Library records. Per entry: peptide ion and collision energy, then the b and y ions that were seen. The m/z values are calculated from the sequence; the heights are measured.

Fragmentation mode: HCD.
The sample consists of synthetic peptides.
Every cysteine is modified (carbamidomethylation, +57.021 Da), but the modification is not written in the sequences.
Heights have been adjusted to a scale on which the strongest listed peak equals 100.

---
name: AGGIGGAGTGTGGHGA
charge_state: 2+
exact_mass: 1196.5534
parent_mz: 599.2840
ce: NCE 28
mzs: [899.397,714.317,842.375,299.171,556.247,186.087,785.354,356.193,506.744,398.178,484.251,535.255,657.295,413.214,450.202,526.249,563.765,284.135,499.226,554.760,341.157,129.066,541.273,642.321]
intensities: [100,44,31,29,19,17,15,13,13,10,10,10,10,8,8,7,6,5,5,4,3,2,2,2]
ann: ["y12","y9","y11","b4","y7","b3","y10","b5","y13 2+","y5","b7","y14 2+","y8","b6","y12 2+","b14 2+","y15 2+","y3","y6","b15 2+","y4","b2","b8","b9"]

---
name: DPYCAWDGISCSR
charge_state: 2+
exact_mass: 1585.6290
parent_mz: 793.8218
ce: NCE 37
mzs: [679.319,980.425,1051.463,794.346,1211.493,213.087,509.214,376.150,1374.557,175.119,422.182,536.181,262.151,607.218,622.298]
intensities: [100,47,41,40,35,34,21,20,14,11,7,7,5,5,4]
ann: ["y6","y8","y9","y7","y10","b2","y4","b3","y11","y1","y3","b4","y2","b5","y5"]

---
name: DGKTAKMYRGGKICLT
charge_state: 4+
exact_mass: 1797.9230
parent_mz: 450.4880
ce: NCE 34
mzs: [120.066,526.271,599.807,647.340,561.973,534.287,402.198,473.235,469.591,233.150,522.934,601.330,583.293,301.151,703.882,431.896,542.965,173.056,749.897,374.705,500.267,663.855,699.373,351.183,393.180,400.207,560.629,370.190,691.381,783.898]
intensities: [100,67,39,28,25,22,19,18,14,12,11,11,10,9,9,8,8,7,7,6,6,6,6,4,4,4,4,3,3,3]
ann: ["y1","b9 2+","y10 2+","b12 2+","y15 3+","y9 2+","b4","b5","b13 3+","y2","b14 3+","b6","b11 2+","b3","b13 2+","b12 3+","y14 3+","b2","y13 2+","y7 2+","y13 3+","y11 2+","y12 2+","b9 3+","y3","y10 3+","b15 3+","b10 3+","y6","b14 2+"]

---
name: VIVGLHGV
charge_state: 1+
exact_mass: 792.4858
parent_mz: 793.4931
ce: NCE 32
mzs: [312.167,619.393,581.341,369.250,482.272,676.414,213.160,482.334,425.251,694.425,312.228]
intensities: [100,30,28,26,21,14,10,8,7,7,2]
ann: ["y3","b6","y6","b4","y5","b7","b2","b5","y4","y7","b3"]

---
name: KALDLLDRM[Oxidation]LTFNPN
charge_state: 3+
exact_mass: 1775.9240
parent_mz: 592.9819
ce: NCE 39
mzs: [230.114,133.061,428.250,536.795,593.337,643.860,200.139,313.223,541.334,463.277,344.156,654.419,717.395,769.445,774.416,925.547]
intensities: [100,13,9,7,7,7,6,6,5,4,2,2,2,2,2,1]
ann: ["y2","y1","b4","b9 2+","b10 2+","b11 2+","b2","b3","b5","b8 2+","y3","b6","b12 2+","b7","b13 2+","b8"]

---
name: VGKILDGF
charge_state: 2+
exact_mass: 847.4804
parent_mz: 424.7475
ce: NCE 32
mzs: [166.086,749.419,223.108,398.276,285.192,511.360,692.398,342.208,157.097,338.135,683.409,451.219,626.387]
intensities: [100,53,34,23,12,12,11,9,8,8,8,7,5]
ann: ["y1","y7","y2","b4","b3","b5","y6","b7 2+","b2","y3","b7","y4","b6"]

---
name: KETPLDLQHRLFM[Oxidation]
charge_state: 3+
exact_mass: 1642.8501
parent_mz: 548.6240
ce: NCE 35
mzs: [643.340,719.366,166.053,684.356,693.864,582.307,847.424,313.122,360.187,480.758,359.193,758.385,258.145,960.508,1075.535,538.271,594.813,797.440,609.833,569.329,456.245,739.909,925.499,1188.619,1285.672,424.216,426.206]
intensities: [100,89,64,57,43,35,35,28,22,22,21,19,17,17,17,15,12,12,11,10,6,6,6,5,5,4,4]
ann: ["y10 2+","y5","y1","b6","y11 2+","y4","y6","y2","y5 2+","y7 2+","b3","y12 2+","b2","y7","y8","y8 2+","y9 2+","b7","b10 2+","b5","b4","b12 2+","b8","y9","y10","y6 2+","y3"]

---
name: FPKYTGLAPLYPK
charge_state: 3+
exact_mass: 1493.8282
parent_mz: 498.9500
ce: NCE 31
mzs: [617.366,309.186,244.166,807.440,407.229,694.356,688.403,520.313,878.477,147.113,344.705,674.387,245.128,404.224,1122.619,347.682,373.223,536.287,625.861,637.334,801.487,858.508,959.556]
intensities: [100,89,66,45,36,36,23,17,16,10,8,5,4,4,3,2,2,2,2,2,2,2,2]
ann: ["y5","y5 2+","y2","b7","y3","b6","y6","y4","b8","y1","y6 2+","y12 2+","b2","b7 2+","y10","b6 2+","b3","b4","y11 2+","b5","y7","y8","y9"]

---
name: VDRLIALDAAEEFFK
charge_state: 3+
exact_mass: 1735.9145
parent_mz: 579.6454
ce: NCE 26
mzs: [668.409,770.372,699.335,956.436,841.409,448.764,597.372,896.520,781.493,570.292,484.288,334.708,421.208,294.181,967.557,385.690,441.250,391.250,147.113,535.264,478.722,371.204,1069.520,819.430,1140.557,299.190,519.801,1038.594,215.103,350.171,584.322,648.843,761.917,1296.679]
intensities: [100,78,67,61,45,43,33,33,29,23,22,14,13,12,12,11,11,10,9,7,6,5,5,4,4,3,3,3,2,2,2,2,1,1]
ann: ["b6","y6","y5","y8","y7","b8 2+","b5","b8","b7","y4","b4","b6 2+","y7 2+","y2","b9","y6 2+","y3","b7 2+","y1","y9 2+","y8 2+","b3","y9","y14 2+","y10","b5 2+","b10 2+","b10","b2","y5 2+","b11 2+","b12 2+","y13 2+","b12"]

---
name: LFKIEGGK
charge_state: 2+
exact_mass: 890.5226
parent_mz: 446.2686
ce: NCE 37
mzs: [503.282,261.160,390.198,631.381,778.446,147.113,204.134,389.727,316.194,389.255,502.339]
intensities: [100,93,83,70,27,21,19,13,12,10,4]
ann: ["y5","b2","y4","b5","y7","y1","y2","y7 2+","b5 2+","b3","b4"]

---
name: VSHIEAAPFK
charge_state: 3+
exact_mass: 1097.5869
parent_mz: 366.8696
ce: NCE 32
mzs: [391.234,294.181,147.113,324.167,775.435,662.351,196.121,566.293,637.330,462.271,456.751,533.308,500.267,437.251,708.367,283.650,319.169]
intensities: [100,41,38,32,32,22,17,17,17,16,14,14,12,9,4,3,2]
ann: ["y3","y2","y1","b3","y7","y6","y3 2+","b5","b6","y4","y8 2+","y5","y9 2+","b4","b7","b5 2+","b6 2+"]

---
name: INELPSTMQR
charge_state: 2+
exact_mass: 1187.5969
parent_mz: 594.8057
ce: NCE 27
mzs: [719.350,357.177,228.134,961.477,832.435,470.261,360.179,1075.520,622.298,175.119,416.721,434.218,535.266]
intensities: [100,49,18,15,13,7,5,4,3,2,2,1,1]
ann: ["y6","b3","b2","y8","y7","b4","y6 2+","y9","y5","y1","y7 2+","y3","y4"]

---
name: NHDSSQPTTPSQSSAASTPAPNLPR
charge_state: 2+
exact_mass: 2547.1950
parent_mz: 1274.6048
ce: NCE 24
mzs: [669.259,1580.803,1879.951,968.407,596.352,764.441,1784.768,952.521,1217.583,1681.850,272.172,367.136,1952.858,541.200,1023.558,252.109,865.489,1268.659,454.168,1596.688]
intensities: [100,94,78,55,47,42,25,23,18,18,16,16,16,15,15,14,14,14,13,12]
ann: ["b6","y16","y19","b9","y5","y7","b18","y9","y24 2+","y17","y2","b3","b20","b5","y10","b2","y8","y13","b4","b16"]